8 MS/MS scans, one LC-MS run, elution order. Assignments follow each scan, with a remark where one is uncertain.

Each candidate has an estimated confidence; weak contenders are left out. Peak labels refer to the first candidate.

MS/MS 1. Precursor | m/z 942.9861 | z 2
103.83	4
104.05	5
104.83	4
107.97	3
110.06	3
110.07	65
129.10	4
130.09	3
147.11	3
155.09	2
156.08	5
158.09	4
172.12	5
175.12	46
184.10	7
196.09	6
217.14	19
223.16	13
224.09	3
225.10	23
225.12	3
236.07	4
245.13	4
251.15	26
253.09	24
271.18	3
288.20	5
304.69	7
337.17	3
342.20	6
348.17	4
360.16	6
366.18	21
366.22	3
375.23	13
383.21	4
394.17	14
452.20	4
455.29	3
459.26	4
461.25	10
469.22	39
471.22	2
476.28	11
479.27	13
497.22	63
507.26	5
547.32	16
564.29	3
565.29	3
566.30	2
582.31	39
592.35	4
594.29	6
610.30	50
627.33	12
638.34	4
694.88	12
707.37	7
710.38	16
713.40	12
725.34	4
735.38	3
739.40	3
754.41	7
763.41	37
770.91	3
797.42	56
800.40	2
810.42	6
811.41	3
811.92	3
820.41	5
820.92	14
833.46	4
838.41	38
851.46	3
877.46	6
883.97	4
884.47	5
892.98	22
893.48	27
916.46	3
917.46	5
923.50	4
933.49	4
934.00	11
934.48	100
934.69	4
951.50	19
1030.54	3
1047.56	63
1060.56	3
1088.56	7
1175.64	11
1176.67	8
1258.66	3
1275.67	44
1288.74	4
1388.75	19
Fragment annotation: 175.12 is y1 | 288.20 is y2 | 375.23 is y3 | 476.28 is y4 | 547.32 is y5 | 710.38 is y6 | 797.42 is y7 | 934.48 is y8 | 1047.56 is y9 | 1275.67 is y10 | 638.34 is y10 2+ | 1388.75 is y11 | 694.88 is y11 2+ | 763.41 is y12 2+ | 820.92 is y13 2+ | 877.46 is y14 2+ | 245.13 is b2 | 360.16 is b3 | 497.22 is b4 | 610.30 is b5 | 838.41 is b6 | 951.50 is b7 | 1088.56 is b8 | 158.09 is y1-NH3 | 271.18 is y2-NH3 | 459.26 is y4-NH3 | 916.46 is y8-H2O | 754.41 is y12-H2O 2+ | 811.92 is y13-H2O 2+ | 933.49 is b7-H2O | 217.14 is a2 | 469.22 is a4 | 582.31 is a5 | 810.42 is a6 | 923.50 is a7 | 1060.56 is a8 | 223.16 is internal-HL-CO | 225.10 is internal-HS | 251.15 is internal-HL | 253.09 is internal-DH | 342.20 is internal-LK(succ) | 366.18 is internal-LDH | 455.29 is internal-LK(succ)L | 592.35 is internal-HLK(succ)L | 594.29 is internal-DHLK(succ) | 104.05 is immonium M | 110.07 is immonium H
ID: MLDHLK(succ)LHSYATSIR
Conf.: 90%
Elemental formula: C83H133N23O25S
Monoisotopic mass: 1883.9564 Da
Explained intensity: 76%
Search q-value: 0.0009
Neutral mass: 1883.958 Da
Cleavage: one end was not made by the enzyme

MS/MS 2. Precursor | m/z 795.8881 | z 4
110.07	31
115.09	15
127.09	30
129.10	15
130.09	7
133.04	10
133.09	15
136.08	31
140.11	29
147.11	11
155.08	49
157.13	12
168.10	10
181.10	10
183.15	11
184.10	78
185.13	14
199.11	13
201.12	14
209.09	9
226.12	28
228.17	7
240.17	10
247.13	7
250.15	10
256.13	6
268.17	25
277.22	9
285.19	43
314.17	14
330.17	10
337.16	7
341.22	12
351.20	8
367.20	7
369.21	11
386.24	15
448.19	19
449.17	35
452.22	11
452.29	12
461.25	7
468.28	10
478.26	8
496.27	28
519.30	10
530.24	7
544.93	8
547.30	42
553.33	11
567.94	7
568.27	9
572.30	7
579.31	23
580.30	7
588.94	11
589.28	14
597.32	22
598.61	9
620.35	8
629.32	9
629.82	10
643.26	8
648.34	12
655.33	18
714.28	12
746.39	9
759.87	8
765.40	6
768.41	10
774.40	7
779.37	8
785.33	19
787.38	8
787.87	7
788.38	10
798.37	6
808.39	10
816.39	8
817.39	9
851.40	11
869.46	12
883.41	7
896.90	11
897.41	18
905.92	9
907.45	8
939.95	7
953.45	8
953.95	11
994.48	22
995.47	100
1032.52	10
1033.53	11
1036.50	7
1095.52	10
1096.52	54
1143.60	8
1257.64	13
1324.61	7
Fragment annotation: 147.11 is y1 | 461.25 is y3 | 655.33 is y5 | 869.46 is y7 | 1032.52 is y8 | 1257.64 is y10 | 629.32 is y10 2+ | 129.10 is y1-H2O | 130.09 is y1-NH3 | 580.30 is y4-H2O | 209.09 is b2-H2O | 530.24 is b5-H2O | 816.39 is b13-H2O 2+ | 896.90 is b14-NH3 2+ | 953.45 is b15-NH3 2+ | 199.11 is a2 | 110.07 is immonium H | 133.04 is immonium C(cam) | 136.08 is immonium Y | 629.82 is y10 2+ iso1 | 897.41 is b14-NH3 2+ iso1 | 953.95 is b15-NH3 2+ iso1 | 1033.53 is y8 iso1
ID: EPPSHC(cam)LVHLHK(succ)NC(cam)IPQYTIGHWQK picked at isotope +1
Conf.: 40%
Neutral mass: 3179.523 Da (M+1 peak)

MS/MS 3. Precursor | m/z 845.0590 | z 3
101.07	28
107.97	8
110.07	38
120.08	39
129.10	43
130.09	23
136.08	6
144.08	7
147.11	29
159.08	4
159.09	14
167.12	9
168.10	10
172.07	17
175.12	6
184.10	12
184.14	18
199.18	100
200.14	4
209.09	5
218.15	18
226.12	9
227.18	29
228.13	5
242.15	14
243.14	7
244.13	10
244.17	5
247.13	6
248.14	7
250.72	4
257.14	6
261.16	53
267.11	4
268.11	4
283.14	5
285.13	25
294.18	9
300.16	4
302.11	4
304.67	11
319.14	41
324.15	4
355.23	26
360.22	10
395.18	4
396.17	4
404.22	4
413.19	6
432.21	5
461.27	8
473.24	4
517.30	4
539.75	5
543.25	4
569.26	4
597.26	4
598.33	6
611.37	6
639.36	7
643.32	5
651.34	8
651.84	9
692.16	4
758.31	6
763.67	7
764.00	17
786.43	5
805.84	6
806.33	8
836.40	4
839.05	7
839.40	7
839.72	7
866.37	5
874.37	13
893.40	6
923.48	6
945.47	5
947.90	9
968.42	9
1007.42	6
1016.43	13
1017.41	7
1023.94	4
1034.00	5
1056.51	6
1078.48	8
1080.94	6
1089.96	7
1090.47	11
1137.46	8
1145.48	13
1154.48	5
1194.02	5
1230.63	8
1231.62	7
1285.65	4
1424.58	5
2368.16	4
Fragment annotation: 147.11 is y1 | 261.16 is y2 | 360.22 is y3 | 461.27 is y4 | 598.33 is y5 | 893.40 is y8 | 1078.48 is y10 | 539.75 is y10 2+ | 597.26 is y11 2+ | 1424.58 is y14 | 805.84 is y15 2+ | 874.37 is y16 2+ | 947.90 is y17 2+ | 1016.43 is y18 2+ | 1089.96 is y19 2+ | 227.18 is b2 | 355.23 is b3 | 639.36 is b5 | 786.43 is b6 | 923.48 is b7 | 968.42 is b17 2+ | 1194.02 is b21 2+ | 129.10 is y1-H2O | 130.09 is y1-NH3 | 243.14 is y2-H2O | 244.13 is y2-NH3 | 1007.42 is y18-H2O 2+ | 1145.48 is y20-NH3 2+ | 199.18 is a2 | 611.37 is a5 | 839.05 is precursor-H2O 3+ | 242.15 is internal-IQ | 257.14 is internal-FH-CO | 285.13 is internal-FH | 324.15 is internal-HW | 413.19 is internal-QFH | 569.26 is internal-FHFH | 101.07 is immonium Q | 110.07 is immonium H | 120.08 is immonium F | 159.09 is immonium W | 1090.47 is y19 2+ iso1
ID: LIQFHFHWGSSDGQGSEHTVNK with a sodium ion in place of a proton (+21.982 Da) (unlocalised)
Conf.: 90%
Neutral mass: 2532.155 Da

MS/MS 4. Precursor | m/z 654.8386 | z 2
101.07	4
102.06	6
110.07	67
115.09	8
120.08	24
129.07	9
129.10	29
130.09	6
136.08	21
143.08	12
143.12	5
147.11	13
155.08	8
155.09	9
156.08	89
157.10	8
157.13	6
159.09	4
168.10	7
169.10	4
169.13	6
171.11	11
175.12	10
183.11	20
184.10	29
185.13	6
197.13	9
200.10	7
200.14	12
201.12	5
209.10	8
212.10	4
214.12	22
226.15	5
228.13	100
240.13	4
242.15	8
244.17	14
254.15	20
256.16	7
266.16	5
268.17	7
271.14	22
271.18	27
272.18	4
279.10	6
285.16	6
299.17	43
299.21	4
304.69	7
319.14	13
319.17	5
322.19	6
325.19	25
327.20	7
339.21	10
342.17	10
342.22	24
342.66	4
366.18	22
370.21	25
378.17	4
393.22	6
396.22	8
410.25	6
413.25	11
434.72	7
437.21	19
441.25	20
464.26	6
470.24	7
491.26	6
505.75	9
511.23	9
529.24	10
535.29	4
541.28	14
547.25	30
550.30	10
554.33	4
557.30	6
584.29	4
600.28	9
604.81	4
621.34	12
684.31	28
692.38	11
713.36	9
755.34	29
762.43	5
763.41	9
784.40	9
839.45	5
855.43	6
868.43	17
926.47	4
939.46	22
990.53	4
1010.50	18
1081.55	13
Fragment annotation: 156.08 is y1 | 319.14 is y2 | 547.25 is y3 | 684.31 is y4 | 755.34 is y5 | 868.43 is y6 | 434.72 is y6 2+ | 939.46 is y7 | 470.24 is y7 2+ | 1010.50 is y8 | 505.75 is y8 2+ | 1081.55 is y9 | 541.28 is y9 2+ | 129.07 is b2 | 228.13 is b3 | 299.17 is b4 | 370.21 is b5 | 441.25 is b6 | 554.33 is b7 | 762.43 is b9 | 990.53 is b10 | 529.24 is y3-H2O | 101.07 is a2 | 200.14 is a3 | 271.18 is a4 | 342.22 is a5 | 413.25 is a6 | 115.09 is internal-AA-CO | 129.10 is internal-GV-CO | 143.08 is internal-AA | 143.12 is internal-VA-CO | 157.10 is internal-GV | 157.13 is internal-AL-CO | 171.11 is internal-VA | 185.13 is internal-AL | 209.10 is internal-AH | 214.12 is internal-AAA | 242.15 is internal-VAA | 256.16 is internal-AAL | 322.19 is internal-LAH | 327.20 is internal-AAAL | 366.18 is internal-HK(succ) | 393.22 is internal-ALAH | 437.21 is internal-AHK(succ) | 550.30 is internal-LAHK(succ) | 600.28 is internal-AHK(succ)Y | 110.07 is immonium H | 136.08 is immonium Y
ID: AGVAAALAHK(succ)YH
Conf.: 90%
Elemental formula: C59H89N17O17
Monoisotopic mass: 1307.6622 Da
Explained intensity: 67%
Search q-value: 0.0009
Neutral mass: 1307.663 Da
Cleavage: one end was not made by the enzyme

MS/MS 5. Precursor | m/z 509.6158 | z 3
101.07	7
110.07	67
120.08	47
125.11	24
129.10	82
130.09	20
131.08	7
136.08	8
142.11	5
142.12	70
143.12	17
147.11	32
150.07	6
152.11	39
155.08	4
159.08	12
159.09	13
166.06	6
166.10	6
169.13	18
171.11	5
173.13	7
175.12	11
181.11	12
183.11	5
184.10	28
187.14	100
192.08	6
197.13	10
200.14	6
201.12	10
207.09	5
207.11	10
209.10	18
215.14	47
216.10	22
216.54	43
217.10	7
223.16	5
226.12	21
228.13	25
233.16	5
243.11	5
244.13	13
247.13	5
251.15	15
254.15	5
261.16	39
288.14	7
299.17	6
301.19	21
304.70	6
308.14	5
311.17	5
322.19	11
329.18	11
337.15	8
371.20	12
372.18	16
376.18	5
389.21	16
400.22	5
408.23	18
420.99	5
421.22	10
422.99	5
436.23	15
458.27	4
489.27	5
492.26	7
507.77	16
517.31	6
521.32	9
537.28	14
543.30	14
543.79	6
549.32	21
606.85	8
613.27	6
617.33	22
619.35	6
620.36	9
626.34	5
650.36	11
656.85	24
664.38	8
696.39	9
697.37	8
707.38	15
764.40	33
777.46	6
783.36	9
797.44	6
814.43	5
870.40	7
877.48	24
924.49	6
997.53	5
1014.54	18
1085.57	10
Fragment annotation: 147.11 is y1 | 261.16 is y2 | 131.08 is y2 2+ | 389.21 is y3 | 617.33 is y4 | 764.40 is y5 | 877.48 is y6 | 1014.54 is y7 | 507.77 is y7 2+ | 1085.57 is y8 | 543.30 is y8 2+ | 656.85 is y11 2+ | 707.38 is y12 2+ | 215.14 is b2 | 329.18 is b4 | 650.36 is b7 | 129.10 is y1-H2O | 130.09 is y1-NH3 | 244.13 is y2-NH3 | 371.20 is y3-H2O | 372.18 is y3-NH3 | 197.13 is b2-H2O | 254.15 is b3-H2O | 311.17 is b4-H2O | 187.14 is a2 | 301.19 is a4 | 143.12 is internal-GI-CO | 159.08 is internal-TG | 171.11 is internal-GI | 181.11 is internal-AH-CO | 209.10 is internal-AH | 216.10 is internal-TGG | 223.16 is internal-HL-CO | 228.13 is internal-GGI | 243.11 is internal-QN | 251.15 is internal-HL | 299.17 is internal-GGIA | 322.19 is internal-IAH | 376.18 is internal-FK(succ) | 489.27 is internal-LFK(succ) | 101.07 is immonium Q | 110.07 is immonium H | 120.08 is immonium F
ID: LTGGIAHLFK(succ)QNK
Conf.: 90%
Elemental formula: C69H111N19O20
Monoisotopic mass: 1525.8253 Da
Explained intensity: 59%
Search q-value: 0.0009
Neutral mass: 1525.826 Da
Cleavage: one end was not made by the enzyme

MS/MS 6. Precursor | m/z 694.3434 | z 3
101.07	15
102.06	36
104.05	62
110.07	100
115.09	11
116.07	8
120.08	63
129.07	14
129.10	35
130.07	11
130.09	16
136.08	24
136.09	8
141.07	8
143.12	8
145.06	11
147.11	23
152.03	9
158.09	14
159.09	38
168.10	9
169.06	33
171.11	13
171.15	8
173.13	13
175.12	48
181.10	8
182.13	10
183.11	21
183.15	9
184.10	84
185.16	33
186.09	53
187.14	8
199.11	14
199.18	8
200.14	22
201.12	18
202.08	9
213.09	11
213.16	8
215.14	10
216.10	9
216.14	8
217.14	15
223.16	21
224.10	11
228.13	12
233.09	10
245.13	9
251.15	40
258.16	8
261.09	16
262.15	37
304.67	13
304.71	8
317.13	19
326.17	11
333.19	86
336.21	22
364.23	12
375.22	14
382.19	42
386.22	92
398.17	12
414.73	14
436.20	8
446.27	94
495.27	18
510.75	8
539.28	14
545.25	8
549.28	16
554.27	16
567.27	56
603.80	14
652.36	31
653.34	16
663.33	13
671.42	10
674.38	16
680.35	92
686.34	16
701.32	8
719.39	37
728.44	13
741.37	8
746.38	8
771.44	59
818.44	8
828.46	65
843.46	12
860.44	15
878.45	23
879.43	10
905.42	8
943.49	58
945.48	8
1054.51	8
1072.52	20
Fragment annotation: 175.12 is y1 | 262.15 is y2 | 333.19 is y3 | 446.27 is y4 | 674.38 is y5 | 771.44 is y6 | 386.22 is y6 2+ | 828.46 is y7 | 414.73 is y7 2+ | 943.49 is y8 | 1072.52 is y9 | 186.09 is b2 | 317.13 is b3 | 567.27 is b5 | 680.35 is b6 | 878.45 is b8 | 245.13 is y2-NH3 | 1054.51 is y9-H2O | 169.06 is b2-NH3 | 663.33 is b6-NH3 | 860.44 is b8-H2O | 158.09 is a2 | 539.28 is a5 | 652.36 is a6 | 171.11 is internal-PT-CO | 181.10 is internal-PT-H2O | 199.11 is internal-PT | 223.16 is internal-LH-CO | 233.09 is internal-TM | 251.15 is internal-LH | 261.09 is internal-ME | 326.17 is internal-PK(succ) | 364.23 is internal-LHI | 382.19 is internal-MLH | 495.27 is internal-MLHI | 101.07 is immonium Q | 102.06 is immonium E | 104.05 is immonium M | 110.07 is immonium H
ID: GQMLHIPTMEN(deam)GPK(succ)LASR
Conf.: 90%
Elemental formula: C88H145N25O29S2
Monoisotopic mass: 2080.0081 Da
Explained intensity: 60%
Neutral mass: 2080.008 Da

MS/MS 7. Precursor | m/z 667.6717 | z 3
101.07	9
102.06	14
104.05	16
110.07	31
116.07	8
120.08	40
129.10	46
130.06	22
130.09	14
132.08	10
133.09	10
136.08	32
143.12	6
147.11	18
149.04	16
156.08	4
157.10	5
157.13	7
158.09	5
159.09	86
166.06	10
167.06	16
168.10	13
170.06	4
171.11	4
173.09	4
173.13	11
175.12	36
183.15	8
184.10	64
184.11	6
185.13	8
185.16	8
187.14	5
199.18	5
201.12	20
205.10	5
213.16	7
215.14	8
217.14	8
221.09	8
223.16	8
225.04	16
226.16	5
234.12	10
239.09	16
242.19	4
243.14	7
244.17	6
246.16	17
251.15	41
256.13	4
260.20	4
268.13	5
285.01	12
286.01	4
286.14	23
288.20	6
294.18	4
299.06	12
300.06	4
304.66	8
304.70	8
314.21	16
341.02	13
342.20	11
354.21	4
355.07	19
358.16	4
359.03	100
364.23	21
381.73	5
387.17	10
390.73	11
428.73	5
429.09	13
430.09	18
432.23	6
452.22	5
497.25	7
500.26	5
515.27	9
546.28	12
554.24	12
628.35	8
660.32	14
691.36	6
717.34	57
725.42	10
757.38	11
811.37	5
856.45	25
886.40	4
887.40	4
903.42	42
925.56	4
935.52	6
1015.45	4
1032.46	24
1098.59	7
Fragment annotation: 175.12 is y1 | 246.16 is y2 | 432.23 is y3 | 546.28 is y4 | 660.32 is y5 | 717.34 is y6 | 903.42 is y7 | 452.22 is y7 2+ | 1032.46 is y8 | 342.20 is b2 | 725.42 is b6 | 856.45 is b7 | 428.73 is b7 2+ | 1098.59 is b9 | 158.09 is y1-NH3 | 886.40 is y7-NH3 | 354.21 is b6-H2O 2+ | 201.12 is a1 | 314.21 is a2 | 256.13 is internal-PGT | 387.17 is internal-PGTM | 500.26 is internal-PGTMI | 102.06 is immonium E | 104.05 is immonium M | 159.09 is immonium W | 887.40 is y7-NH3 iso1
ID: K(succ)LKPGTMIEWGNNWAR
Conf.: 45%
Not ruled out: KLK(succ)PGTMIEWGNNWAR [45%]
Neutral mass: 1999.993 Da

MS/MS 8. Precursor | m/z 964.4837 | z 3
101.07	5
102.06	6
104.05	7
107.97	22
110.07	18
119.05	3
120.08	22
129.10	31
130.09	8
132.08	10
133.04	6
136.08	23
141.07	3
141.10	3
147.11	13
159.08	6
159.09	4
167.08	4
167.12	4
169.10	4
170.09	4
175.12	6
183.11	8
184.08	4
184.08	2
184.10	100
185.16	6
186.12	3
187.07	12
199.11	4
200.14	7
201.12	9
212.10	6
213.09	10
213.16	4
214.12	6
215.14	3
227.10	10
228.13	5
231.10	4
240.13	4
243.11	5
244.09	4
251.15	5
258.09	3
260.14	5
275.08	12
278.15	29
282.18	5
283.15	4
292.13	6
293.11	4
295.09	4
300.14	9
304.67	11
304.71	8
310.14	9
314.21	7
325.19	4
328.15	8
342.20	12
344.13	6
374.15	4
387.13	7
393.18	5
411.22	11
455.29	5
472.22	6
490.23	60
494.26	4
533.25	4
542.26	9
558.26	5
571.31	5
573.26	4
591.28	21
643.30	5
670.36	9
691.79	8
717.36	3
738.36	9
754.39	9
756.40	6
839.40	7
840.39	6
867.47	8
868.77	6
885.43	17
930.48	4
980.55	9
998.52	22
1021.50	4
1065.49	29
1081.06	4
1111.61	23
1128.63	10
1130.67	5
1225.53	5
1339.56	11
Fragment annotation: 147.11 is y1 | 278.15 is y2 | 393.18 is y3 | 490.23 is y4 | 591.28 is y5 | 738.36 is y6 | 839.40 is y7 | 1065.49 is y9 | 533.25 is y9 2+ | 1225.53 is y10 | 1339.56 is y11 | 300.14 is b3 | 542.26 is b5 | 643.30 is b6 | 756.40 is b7 | 885.43 is b8 | 998.52 is b9 | 1111.61 is b10 | 670.36 is b11 2+ | 129.10 is y1-H2O | 130.09 is y1-NH3 | 260.14 is y2-H2O | 472.22 is y4-H2O | 573.26 is y5-H2O | 282.18 is internal-PAL | 310.14 is internal-PET-H2O | 328.15 is internal-PET | 344.13 is internal-PDM | 387.13 is internal-C(cam)PE | 411.22 is internal-PALE | 455.29 is internal-ILK(succ) | 102.06 is immonium E | 104.05 is immonium M | 120.08 is immonium F | 133.04 is immonium C(cam)
ID: MPALETLEILK(succ)LVNC(cam)PETFTPDMK picked at isotope +1
Conf.: 90%
Elemental formula: C128H208N28O41S3
Monoisotopic mass: 2889.4214 Da
Explained intensity: 46%
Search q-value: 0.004
Neutral mass: 2890.429 Da (M+1 peak)

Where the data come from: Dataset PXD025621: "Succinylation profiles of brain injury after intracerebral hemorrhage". Species sampled: Mus musculus. Brain tissue lysed in urea buffer with nicotinamide and trichostatin A, trypsin-digested, succinyllysine peptides enriched with antibody beads, C18 ZipTip desalting; EASY-nLC 1200 reverse-phase gradient, Q Exactive HF(-X) data-dependent HCD, label-free quantification. Sample conditions: strain: C57BL/6; material: brain tissue; treatment: sham (saline injection); time: 3 days after surgery; extract: succinyllysine-enriched peptides. Cleavage enzyme: trypsin. Setup: Q Exactive HF, HCD.